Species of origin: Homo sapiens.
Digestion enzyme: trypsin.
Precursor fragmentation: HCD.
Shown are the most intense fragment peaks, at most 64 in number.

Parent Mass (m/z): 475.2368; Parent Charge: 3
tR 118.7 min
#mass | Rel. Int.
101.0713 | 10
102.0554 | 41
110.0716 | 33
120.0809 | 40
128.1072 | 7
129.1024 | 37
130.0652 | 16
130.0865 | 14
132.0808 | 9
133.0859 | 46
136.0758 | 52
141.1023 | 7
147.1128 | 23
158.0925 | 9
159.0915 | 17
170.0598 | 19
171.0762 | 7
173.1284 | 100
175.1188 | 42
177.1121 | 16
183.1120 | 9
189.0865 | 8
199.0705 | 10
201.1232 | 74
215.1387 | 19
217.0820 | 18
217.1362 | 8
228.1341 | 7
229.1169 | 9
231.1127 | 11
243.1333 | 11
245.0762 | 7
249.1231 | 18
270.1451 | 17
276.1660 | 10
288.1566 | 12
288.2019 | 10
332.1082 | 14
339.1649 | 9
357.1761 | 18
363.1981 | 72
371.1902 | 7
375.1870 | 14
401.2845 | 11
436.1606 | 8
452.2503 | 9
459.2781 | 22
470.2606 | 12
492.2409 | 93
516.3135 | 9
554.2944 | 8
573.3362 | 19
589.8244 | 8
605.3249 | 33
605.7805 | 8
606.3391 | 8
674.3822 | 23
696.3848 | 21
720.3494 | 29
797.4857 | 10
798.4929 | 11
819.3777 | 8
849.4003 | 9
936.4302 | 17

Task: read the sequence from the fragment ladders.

Precursor: m/z 475.2368; charge: 3+; neutral mass: 1422.689 Da.

y ladder, starting at 19.018 for water plus a proton, read from the C-terminus:
y1 175.1188: +156.1010 = R
y2 276.1660: +101.0472 = T
y3 363.1981: +87.0321 = S
y4 492.2409: +129.0428 = E
y5 605.3249: +113.0840 = L/I
y6 720.3494: +115.0245 = D
y7 849.4003: +129.0509 = E
y8 936.4302: +87.0299 = S
Spacing between the final y ion and MH+: 487.27 = an unresolved gap

b ladder, starting at 1.007 for a proton, read from the N-terminus:
b2 201.1232: +200.1159 = perhaps L/I + S, or T + V (order unknown)
b3 288.1566: +87.0334 = S
b4 375.1870: +87.0304 = S
b ion 819.3777: +444.1907 = an unresolved gap

b 375.1870 plus y 936.4302 differs from the neutral mass plus two protons by 113.09 = L/I

Together the steps give [200.1159]SSLSEDLESTR, with each open stretch written as its mass. Mass does not tell L from I, so L stands for either.

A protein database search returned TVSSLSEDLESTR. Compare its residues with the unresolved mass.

200.1159 = TV (calculated 200.116)
Calculated mass 1422.684 Da; observed 1422.689 Da.

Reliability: very strong, 99%
What each peak is: 173.13 is a2+; 492.24 is y4+; 201.12 is b2+; 363.20 is y3+; 175.12 is y1+; 102.06 is Imm-E; 605.32 is y5+; 720.35 is y6+; 215.14 is int LE-CO; 357.18 is b4-H2O+; 217.08 is int SE; 270.15 is b3-H2O+; 936.43 is y8+; 332.11 is int SED; 375.19 is b4+; 470.26 is b5-H2O+; 288.16 is b3+; 243.13 is int LE; 199.07 is int SE-H2O; 276.17 is y2+; 158.09 is y1-NH3+; 183.11 is b2-H2O+; 849.40 is y7+; 229.12 is int DL; 189.09 is int ST; 819.38 is b8+; 245.08 is int ED; 171.08 is int ST-H2O